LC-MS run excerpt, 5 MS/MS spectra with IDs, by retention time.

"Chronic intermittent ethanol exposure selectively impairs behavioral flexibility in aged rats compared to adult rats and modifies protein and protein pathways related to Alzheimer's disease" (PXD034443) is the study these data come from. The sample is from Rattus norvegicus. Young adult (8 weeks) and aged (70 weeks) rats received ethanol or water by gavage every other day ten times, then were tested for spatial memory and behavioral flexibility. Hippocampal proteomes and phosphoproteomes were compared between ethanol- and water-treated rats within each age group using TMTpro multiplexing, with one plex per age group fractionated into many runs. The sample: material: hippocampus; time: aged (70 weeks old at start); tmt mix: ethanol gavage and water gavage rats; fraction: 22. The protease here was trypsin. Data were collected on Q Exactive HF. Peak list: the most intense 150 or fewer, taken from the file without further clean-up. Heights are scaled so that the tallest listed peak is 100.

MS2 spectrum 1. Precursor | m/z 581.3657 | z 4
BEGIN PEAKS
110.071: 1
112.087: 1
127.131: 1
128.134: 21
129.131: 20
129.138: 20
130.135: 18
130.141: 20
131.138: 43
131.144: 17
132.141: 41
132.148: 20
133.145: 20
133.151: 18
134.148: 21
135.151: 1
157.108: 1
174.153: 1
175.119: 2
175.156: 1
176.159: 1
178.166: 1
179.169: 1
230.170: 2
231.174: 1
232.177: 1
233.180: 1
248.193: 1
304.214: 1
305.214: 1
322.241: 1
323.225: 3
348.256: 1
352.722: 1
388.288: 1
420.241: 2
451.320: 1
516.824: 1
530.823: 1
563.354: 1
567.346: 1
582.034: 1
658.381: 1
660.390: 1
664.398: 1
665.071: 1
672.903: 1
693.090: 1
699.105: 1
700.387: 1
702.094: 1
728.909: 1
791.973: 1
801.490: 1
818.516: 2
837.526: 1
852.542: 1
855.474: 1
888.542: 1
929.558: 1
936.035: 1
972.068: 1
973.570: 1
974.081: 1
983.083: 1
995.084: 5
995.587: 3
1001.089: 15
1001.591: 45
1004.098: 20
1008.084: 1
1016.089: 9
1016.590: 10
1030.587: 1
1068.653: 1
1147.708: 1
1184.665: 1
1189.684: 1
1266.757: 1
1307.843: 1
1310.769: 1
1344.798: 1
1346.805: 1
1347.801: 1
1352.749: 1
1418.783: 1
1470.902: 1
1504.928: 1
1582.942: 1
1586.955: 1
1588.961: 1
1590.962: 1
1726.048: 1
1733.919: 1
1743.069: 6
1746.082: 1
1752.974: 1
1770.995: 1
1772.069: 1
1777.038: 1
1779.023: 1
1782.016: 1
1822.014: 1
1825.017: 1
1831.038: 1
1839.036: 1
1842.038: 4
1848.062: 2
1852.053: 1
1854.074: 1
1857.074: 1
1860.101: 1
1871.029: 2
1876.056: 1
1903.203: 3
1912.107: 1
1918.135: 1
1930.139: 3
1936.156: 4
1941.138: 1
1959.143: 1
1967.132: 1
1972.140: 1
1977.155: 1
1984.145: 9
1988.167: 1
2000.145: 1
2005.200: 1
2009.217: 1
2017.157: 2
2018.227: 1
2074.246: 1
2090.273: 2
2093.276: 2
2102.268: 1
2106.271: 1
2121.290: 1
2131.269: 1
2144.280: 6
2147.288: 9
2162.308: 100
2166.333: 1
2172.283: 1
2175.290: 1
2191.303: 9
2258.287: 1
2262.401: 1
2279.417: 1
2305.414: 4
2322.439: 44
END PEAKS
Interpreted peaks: y1 = 175.119, y2++ = 304.214, y4 = 818.516, y6 = 1307.843, y7 = 1470.902, y8 = 1903.203, b1 = 420.241, b2 = 852.542, b5 = 1504.928, b6++ = 801.490, y1-H2O = 157.108, y3-NH3++ = 352.722, b8-NH3 = 2131.269, prec = 2322.439, R-NH3 immonium = 112.087, whole tag = 305.214, reporter = 127.131, reporter = 128.134, reporter = 129.131, reporter = 129.138, reporter = 130.135, reporter = 130.141, reporter = 131.138, reporter = 131.144, reporter = 132.141, reporter = 132.148, reporter = 133.145, reporter = 133.151, reporter = 134.148, reporter = 135.151
Top candidate: (tmtpro)-DK(tmtpro)YGK(tmtpro)PNK(tmtpro)R
Chance of being right: 90%
Bonds covered: 7 of 8 | Observed mass: 2321.434 Da

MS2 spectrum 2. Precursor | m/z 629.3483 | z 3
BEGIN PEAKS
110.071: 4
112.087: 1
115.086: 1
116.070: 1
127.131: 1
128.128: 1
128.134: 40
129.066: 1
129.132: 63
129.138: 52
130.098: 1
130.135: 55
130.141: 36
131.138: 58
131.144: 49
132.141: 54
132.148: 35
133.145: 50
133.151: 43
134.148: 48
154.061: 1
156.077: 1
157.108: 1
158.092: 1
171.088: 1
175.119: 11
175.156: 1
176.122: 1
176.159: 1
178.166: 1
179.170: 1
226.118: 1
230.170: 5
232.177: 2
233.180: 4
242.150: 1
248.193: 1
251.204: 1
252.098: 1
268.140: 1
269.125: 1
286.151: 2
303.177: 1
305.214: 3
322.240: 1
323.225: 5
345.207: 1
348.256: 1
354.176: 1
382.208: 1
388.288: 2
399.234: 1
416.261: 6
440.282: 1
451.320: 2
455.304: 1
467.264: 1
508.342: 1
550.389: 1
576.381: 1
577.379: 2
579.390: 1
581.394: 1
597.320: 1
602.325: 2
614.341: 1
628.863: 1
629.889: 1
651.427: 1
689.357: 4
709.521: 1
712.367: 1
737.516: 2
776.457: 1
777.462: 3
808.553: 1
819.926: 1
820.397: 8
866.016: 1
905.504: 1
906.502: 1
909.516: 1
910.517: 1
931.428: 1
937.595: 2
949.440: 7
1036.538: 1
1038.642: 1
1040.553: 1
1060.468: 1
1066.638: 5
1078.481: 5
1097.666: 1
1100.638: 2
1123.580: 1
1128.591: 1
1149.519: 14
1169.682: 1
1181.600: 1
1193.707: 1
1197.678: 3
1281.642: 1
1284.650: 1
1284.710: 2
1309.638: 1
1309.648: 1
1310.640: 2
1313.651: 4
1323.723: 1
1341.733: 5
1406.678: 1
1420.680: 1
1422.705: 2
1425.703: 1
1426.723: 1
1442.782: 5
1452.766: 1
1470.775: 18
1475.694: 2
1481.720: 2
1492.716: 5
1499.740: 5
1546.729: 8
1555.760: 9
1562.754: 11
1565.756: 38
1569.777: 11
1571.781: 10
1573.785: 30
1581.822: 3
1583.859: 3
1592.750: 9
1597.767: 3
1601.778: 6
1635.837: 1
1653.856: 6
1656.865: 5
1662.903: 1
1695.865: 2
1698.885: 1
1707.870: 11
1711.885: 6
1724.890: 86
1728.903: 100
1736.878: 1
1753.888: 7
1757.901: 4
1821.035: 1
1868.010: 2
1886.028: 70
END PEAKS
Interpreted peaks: y1 = 175.119, y2 = 303.177, y3 = 416.261, y5 = 602.325, y6 = 689.357, y7 = 820.397, y8 = 949.440, y9 = 1078.481, y10 = 1149.519, b1 = 737.516, b2 = 808.553, b3 = 937.595, b4 = 1066.638, b5 = 1197.678, b6 = 1284.710, b7 = 1341.733, b8 = 1470.775, b9 = 1583.859, y1-H2O = 157.108, y1-NH3 = 158.092, y2-NH3 = 286.151, y3-NH3 = 399.234, y8-H2O = 931.428, y9-H2O = 1060.468, b7-H2O = 1323.723, b8-H2O = 1452.766, a1 = 709.521, a4 = 1038.642, a5 = 1169.682, a8 = 1442.782, prec = 1886.028, R-NH3 immonium = 112.087, whole tag = 305.214, reporter = 127.131, reporter = 128.128, reporter = 128.134, reporter = 129.132, reporter = 129.138, reporter = 130.135, reporter = 130.141, reporter = 131.138, reporter = 131.144, reporter = 132.141, reporter = 132.148, reporter = 133.145, reporter = 133.151, reporter = 134.148, y1 13C = 176.122
Top candidate: (tmtpro)-K(tmtpro)AEEMSGEIQR
Chance of being right: 99%
Bonds covered: 10 of 10 | Observed mass: 1885.023 Da

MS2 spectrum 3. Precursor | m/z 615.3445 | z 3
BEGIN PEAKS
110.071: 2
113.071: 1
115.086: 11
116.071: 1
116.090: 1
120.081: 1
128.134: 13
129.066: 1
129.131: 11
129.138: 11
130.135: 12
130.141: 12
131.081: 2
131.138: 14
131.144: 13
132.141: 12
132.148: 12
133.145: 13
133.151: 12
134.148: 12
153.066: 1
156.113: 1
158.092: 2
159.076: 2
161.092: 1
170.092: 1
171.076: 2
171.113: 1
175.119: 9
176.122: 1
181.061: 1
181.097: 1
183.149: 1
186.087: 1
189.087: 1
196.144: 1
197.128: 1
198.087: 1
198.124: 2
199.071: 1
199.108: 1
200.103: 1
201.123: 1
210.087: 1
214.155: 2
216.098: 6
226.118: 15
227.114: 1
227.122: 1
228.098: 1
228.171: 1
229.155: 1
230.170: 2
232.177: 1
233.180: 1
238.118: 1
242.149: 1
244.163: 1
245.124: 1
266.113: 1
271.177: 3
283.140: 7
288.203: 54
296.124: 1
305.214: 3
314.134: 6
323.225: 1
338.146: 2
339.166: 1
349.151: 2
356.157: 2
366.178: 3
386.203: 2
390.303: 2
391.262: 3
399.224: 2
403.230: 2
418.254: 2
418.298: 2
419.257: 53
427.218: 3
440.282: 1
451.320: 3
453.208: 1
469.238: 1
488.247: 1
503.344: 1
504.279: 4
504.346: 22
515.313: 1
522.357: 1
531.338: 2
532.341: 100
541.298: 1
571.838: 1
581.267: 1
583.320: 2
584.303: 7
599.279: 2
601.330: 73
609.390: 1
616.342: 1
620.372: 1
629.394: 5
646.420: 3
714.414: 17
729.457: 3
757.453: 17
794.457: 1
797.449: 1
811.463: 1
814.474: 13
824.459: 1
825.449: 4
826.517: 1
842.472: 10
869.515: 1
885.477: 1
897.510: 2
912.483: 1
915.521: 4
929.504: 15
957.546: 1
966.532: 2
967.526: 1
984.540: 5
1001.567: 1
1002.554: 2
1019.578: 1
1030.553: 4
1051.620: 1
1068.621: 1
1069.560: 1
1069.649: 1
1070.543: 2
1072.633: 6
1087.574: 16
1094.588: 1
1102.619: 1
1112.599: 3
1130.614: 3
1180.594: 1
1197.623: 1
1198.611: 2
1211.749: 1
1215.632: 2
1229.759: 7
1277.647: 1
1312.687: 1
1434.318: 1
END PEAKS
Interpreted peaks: y1 = 175.119, y2 = 288.203, y3 = 403.230, y4 = 504.279, y5 = 601.330, y6 = 714.414, y7 = 842.472, y8 = 929.504, y9 = 1030.553, y10 = 1087.574, y11 = 1215.632, y12 = 1312.687, b1 = 419.257, b2 = 532.341, b3 = 629.394, b4 = 757.453, b5 = 814.474, b6 = 915.521, b7 = 1002.554, b8 = 1130.614, y1-NH3 = 158.092, y2-NH3 = 271.177, y3-NH3 = 386.203, y5-H2O = 583.320, y5-NH3 = 584.303, y7-H2O = 824.459, y7-NH3 = 825.449, y8-NH3 = 912.483, y10-H2O = 1069.560, y10-NH3 = 1070.543, y11-H2O = 1197.623, y11-NH3 = 1198.611, b2-NH3 = 515.313, b5-NH3 = 797.449, b6-H2O = 897.510, b7-H2O = 984.540, b8-H2O = 1112.599, a1 = 391.262, a2 = 504.346, a4 = 729.457, a8 = 1102.619, internal-GT-CO = 131.081, internal-GT = 159.076, internal-TS-CO = 161.092, internal-TS-H2O = 171.076, internal-PT-CO = 171.113, internal-PT-H2O = 181.097, internal-QG = 186.087, internal-TS = 189.087, internal-SQ-H2O = 198.087, internal-PQ-CO = 198.124, internal-PT = 199.108, internal-QI-CO = 214.155, internal-SQ = 216.098, internal-PQ = 226.118, internal-QI = 242.149, internal-PQG = 283.140, internal-PTD-H2O = 296.124, internal-PTD = 314.134, internal-IPTD = 427.218, internal-PQGTSQ = 599.279, whole tag = 305.214, reporter = 128.134, reporter = 129.131, reporter = 129.138, reporter = 130.135, reporter = 130.141, reporter = 131.138, reporter = 131.144, reporter = 132.141, reporter = 132.148, reporter = 133.145, reporter = 133.151, reporter = 134.148, y1 13C = 176.122, internal-PQ 13C = 227.122
Top candidate: (tmtpro)-NIPQGTSQIPTDLR
Chance of being right: 99%
Bonds covered: 13 of 13 | Observed mass: 1843.012 Da

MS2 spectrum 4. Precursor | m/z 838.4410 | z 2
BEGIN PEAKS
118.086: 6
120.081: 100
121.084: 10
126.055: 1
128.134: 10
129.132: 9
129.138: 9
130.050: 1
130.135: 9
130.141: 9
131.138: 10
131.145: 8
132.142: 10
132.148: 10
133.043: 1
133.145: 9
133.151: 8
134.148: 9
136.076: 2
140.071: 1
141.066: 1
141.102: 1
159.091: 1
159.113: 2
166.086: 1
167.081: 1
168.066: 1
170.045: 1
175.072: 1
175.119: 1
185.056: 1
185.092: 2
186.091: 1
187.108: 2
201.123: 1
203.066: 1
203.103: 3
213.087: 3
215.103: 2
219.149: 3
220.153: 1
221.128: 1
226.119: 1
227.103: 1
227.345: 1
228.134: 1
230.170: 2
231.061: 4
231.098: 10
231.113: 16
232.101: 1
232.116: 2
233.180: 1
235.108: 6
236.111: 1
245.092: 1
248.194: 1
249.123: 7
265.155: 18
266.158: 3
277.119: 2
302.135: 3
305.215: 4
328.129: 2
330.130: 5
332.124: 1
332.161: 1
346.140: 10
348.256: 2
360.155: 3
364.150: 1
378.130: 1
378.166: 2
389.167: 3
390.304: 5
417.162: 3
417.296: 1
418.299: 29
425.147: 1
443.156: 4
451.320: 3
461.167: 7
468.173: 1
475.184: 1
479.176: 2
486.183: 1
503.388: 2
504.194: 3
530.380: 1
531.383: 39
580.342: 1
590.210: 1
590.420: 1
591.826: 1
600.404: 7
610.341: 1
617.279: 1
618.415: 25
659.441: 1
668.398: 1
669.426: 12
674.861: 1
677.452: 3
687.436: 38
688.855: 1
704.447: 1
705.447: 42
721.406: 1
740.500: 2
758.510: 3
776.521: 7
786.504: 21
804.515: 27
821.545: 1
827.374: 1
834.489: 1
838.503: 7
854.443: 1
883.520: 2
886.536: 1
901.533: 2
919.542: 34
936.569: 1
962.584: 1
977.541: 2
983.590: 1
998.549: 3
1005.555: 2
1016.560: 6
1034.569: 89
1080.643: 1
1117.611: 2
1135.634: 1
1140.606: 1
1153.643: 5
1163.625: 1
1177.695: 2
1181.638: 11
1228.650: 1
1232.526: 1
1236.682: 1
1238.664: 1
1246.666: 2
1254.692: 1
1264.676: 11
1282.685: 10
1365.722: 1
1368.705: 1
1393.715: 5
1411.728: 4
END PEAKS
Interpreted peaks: y1 = 118.086, y2 = 265.155, b1 = 418.299, b2 = 531.383, b3 = 618.415, b4 = 705.447, b5 = 804.515, b6 = 919.542, b7 = 1034.569, b8 = 1181.638, b9 = 1282.685, b10 = 1411.728, b3-H2O = 600.404, b4-H2O = 687.436, b5-H2O = 786.504, b6-H2O = 901.533, b7-H2O = 1016.560, b8-H2O = 1163.625, b9-H2O = 1264.676, b10-H2O = 1393.715, a1 = 390.304, a2 = 503.388, a3 = 590.420, a4 = 677.452, a5 = 776.521, a8 = 1153.643, a9 = 1254.692, internal-SV-CO = 159.113, internal-SS = 175.072, internal-SV = 187.108, internal-IS = 201.123, internal-DD-CO = 203.066, internal-TE-CO = 203.103, internal-TE-H2O = 213.087, internal-VD = 215.103, internal-FT-CO = 221.128, internal-DD = 231.061, internal-TE = 231.098, internal-FT-H2O = 231.113, internal-FT = 249.123, internal-EF = 277.119, internal-SVD = 302.135, internal-VDD = 330.130, internal-DFT-H2O = 346.140, internal-FTE-H2O = 360.155, internal-DFT = 364.150, internal-DDF = 378.130, internal-FTE = 378.166, internal-SSVD = 389.167, internal-SVDD = 417.162, internal-DDFT = 479.176, F immonium = 120.081, whole tag = 305.215, reporter = 128.134, reporter = 129.132, reporter = 129.138, reporter = 130.135, reporter = 130.141, reporter = 131.138, reporter = 131.145, reporter = 132.142, reporter = 132.148, reporter = 133.145, reporter = 133.151, reporter = 134.148, F immonium 13C = 121.084, internal-TE 13C = 232.101, internal-FT-H2O 13C = 232.116, y2 13C = 266.158
Top candidate: (tmtpro)-LISSVDDFTEFV
Chance of being right: 99%
Bonds covered: 11 of 11 | Observed mass: 1674.867 Da

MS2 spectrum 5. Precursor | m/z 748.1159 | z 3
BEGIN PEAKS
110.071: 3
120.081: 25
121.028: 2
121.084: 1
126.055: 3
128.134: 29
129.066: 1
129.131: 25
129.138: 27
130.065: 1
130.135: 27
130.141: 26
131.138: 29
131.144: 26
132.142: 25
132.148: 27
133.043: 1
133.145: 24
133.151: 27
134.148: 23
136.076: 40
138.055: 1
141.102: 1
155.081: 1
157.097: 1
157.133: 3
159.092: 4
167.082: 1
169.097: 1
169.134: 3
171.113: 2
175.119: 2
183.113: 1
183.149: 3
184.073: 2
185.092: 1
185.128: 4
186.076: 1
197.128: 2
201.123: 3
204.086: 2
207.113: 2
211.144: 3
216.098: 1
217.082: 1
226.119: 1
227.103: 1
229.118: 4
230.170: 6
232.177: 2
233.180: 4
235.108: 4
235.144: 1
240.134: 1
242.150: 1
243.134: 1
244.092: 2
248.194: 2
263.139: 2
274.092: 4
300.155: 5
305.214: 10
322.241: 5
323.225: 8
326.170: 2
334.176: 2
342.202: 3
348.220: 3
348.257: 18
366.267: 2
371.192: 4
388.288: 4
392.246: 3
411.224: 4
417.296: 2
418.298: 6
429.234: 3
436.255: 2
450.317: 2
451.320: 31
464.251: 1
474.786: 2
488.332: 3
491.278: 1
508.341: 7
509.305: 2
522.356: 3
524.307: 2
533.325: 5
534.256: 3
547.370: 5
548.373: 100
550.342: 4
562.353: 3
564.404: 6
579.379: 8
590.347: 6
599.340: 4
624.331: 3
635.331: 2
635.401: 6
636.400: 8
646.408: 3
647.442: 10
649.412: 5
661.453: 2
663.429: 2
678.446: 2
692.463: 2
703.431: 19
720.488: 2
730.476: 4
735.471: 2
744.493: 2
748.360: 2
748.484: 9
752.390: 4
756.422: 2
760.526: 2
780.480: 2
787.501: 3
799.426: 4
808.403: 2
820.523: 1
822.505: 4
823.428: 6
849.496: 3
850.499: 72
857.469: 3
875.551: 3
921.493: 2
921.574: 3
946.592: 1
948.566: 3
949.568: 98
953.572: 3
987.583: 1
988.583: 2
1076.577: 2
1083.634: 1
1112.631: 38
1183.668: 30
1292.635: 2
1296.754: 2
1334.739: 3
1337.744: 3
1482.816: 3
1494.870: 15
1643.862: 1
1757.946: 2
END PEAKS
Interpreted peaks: y1 = 451.320, y2 = 548.373, y3 = 647.442, y4 = 760.526, y5 = 875.551, y6 = 946.592, b1 = 418.298, b2 = 533.325, b3 = 646.408, b4 = 703.431, b5 = 850.499, b6 = 949.568, b7 = 1112.631, b8 = 1183.668, b9 = 1296.754, b11 = 1482.816, a5 = 822.505, a6 = 921.574, internal-AL-CO = 157.133, internal-VP-CO = 169.134, internal-LG = 171.113, internal-AL = 185.128, internal-VP = 197.128, internal-DL-CO = 201.123, internal-YA-CO = 207.113, internal-DL = 229.118, internal-YA = 235.108, internal-VY-CO = 235.144, internal-VY = 263.139, internal-LAD = 300.155, internal-VYA = 334.176, internal-ALAD = 371.192, F immonium = 120.081, Y immonium = 136.076, whole tag = 305.214, reporter = 128.134, reporter = 129.131, reporter = 129.138, reporter = 130.135, reporter = 130.141, reporter = 131.138, reporter = 131.144, reporter = 132.142, reporter = 132.148, reporter = 133.145, reporter = 133.151, reporter = 134.148, F immonium 13C = 121.084
Top candidate: (tmtpro)-LDLGFVYALADLVPK(tmtpro)
Chance of being right: 99%
Bonds covered: 14 of 14 | Observed mass: 2241.326 Da